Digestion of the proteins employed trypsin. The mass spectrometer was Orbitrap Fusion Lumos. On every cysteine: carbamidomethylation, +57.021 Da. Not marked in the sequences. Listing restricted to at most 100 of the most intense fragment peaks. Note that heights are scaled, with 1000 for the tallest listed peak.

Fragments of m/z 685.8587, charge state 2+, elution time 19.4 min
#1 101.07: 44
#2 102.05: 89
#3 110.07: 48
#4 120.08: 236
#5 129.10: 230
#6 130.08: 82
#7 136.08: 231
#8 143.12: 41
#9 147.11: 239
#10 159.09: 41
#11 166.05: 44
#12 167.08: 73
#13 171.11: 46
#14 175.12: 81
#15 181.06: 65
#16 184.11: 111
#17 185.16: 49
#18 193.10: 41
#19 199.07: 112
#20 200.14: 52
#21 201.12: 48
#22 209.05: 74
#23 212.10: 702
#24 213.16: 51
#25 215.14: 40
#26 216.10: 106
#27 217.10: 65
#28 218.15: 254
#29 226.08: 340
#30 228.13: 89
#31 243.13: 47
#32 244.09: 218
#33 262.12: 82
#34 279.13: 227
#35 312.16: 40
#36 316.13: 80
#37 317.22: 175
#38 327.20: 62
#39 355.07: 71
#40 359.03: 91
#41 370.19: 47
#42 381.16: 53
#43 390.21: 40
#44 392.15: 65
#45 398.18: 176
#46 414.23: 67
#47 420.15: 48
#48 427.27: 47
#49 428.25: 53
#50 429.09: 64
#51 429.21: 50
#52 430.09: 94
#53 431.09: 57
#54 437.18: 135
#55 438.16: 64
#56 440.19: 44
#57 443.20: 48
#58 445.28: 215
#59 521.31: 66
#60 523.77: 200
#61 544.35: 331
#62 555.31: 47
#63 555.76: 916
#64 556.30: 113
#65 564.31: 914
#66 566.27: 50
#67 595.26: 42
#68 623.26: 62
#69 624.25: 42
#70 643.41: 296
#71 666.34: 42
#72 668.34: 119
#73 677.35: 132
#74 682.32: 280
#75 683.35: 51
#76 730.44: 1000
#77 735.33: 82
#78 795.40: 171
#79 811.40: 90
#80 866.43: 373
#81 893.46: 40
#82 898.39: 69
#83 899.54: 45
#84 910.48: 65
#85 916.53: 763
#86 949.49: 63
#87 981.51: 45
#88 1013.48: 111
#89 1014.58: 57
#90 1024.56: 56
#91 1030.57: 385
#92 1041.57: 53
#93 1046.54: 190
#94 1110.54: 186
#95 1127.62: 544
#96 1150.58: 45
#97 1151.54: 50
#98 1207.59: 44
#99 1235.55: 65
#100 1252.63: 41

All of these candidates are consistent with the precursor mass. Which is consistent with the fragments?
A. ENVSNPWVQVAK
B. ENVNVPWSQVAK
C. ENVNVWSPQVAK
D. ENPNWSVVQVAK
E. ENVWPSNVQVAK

Answer: D, ENPNWSVVQVAK. b and y ions that find a matching peak: 8 for A, 7 for B, 7 for C, 12 for D and 8 for E.

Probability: 99%
Matched peaks: 101.07 imm. Q | 102.05 a1 | 129.10 y1-H2O | 130.08 y1-NH3 | 143.12 int(VA-CO) | 147.11 y1 | 159.09 imm. W | 171.11 int(VA) | 184.11 int(NP-CO) | 200.14 y2-H2O | 201.12 y2-NH3 | 212.10 int(NP) | 216.10 a2 | 218.15 y2 | 226.08 b2-H2O | 228.13 int(VQ) | 244.09 b2 | 317.22 y3 | 327.20 int(VVQ) | 398.18 int(PNW) | 414.23 int(SVVQ) | 427.27 y4-H2O | 428.25 y4-NH3 | 437.18 b4-H2O | 438.16 b4-NH3 | 445.28 y4 | 544.35 y5 | 555.31 y10-H2O++ | 564.31 y10++ | 623.26 b5-H2O | 643.41 y6 | 677.35 p-NH3++ | 683.35 int(PNWSVV) | 730.44 y7 | 916.53 y8 | 1030.57 y9 | 1127.62 y10